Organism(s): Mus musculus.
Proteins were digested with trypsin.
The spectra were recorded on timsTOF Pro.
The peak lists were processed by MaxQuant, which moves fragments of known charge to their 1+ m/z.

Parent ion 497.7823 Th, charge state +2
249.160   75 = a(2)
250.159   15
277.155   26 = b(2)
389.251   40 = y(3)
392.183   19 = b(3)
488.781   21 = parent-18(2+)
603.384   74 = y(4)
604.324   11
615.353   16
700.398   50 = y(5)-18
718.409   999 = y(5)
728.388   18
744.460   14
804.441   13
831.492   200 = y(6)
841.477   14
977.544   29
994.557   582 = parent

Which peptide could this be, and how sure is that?
YIDK(+86.04)TIR
Confidence in the match: highly likely, 90%
Competing matches: nothing close

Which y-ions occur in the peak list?
y3, y4, y5 and y6.

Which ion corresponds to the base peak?
Peak at m/z 718.409, assigned y(5): the last 5 residues (DKTIR), charge 1+.

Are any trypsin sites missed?
Missed cleavages: none.